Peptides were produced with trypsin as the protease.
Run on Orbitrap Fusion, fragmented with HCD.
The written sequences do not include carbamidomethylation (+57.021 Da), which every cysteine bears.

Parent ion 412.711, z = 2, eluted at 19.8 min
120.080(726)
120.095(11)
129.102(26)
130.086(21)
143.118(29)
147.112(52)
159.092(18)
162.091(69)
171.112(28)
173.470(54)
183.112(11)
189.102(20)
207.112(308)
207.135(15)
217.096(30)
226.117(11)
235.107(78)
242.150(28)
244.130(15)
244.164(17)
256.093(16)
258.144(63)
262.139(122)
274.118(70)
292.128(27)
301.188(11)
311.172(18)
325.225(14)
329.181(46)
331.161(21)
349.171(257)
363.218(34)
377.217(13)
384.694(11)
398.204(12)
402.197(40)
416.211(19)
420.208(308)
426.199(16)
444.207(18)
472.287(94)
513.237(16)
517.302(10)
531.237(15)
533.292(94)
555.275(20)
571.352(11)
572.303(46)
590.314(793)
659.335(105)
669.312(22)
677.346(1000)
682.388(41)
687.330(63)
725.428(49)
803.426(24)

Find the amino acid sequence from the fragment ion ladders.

Since the precursor at m/z 412.711 has charge 2+, its neutral mass is 823.407 Da.

Reading from the C-terminal end, the y series starts at water plus a proton (19.018):
y1 147.112: +128.094 = K
y2 262.139: +115.027 = D
y3 349.171: +87.032 = S
y4 420.208: +71.037 = A
y5 533.292: +113.084 = L/I
y6 590.314: +57.022 = G
y7 677.346: +87.032 = S
Between the last y ion and the whole peptide (MH+): 147.07 = F

We read the b series from the N-terminus, starting from a proton (1.007):
b2 235.107: +234.100 = possibly A + Y, or F + S, or H + P (order not shown)
b3 292.128: +57.021 = G

FSGLASDK is the matched peptide, and its calculated mass is 823.408 Da. Caveat: nothing in these steps tells L from I.

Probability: 0.99
Peak labels: {"imm F": 120.080, "y1-H2O": 129.102, "y1-NH3": 130.086, "int(GL-CO)": 143.118, "y1": 147.112, "int(GL)": 171.112, "a2": 207.112, "b2-H2O": 217.096, "b2": 235.107, "int(GLA)": 242.150, "y2-H2O": 244.130, "y5-H2O^2": 258.144, "y2": 262.139, "b3-H2O": 274.118, "b3": 292.128, "int(SGLA)": 329.181, "y3-H2O": 331.161, "y3": 349.171, "y4-H2O": 402.197, "y4": 420.208, "y5": 533.292, "y6-H2O": 572.303, "y6": 590.314, "y7-H2O": 659.335, "y7": 677.346}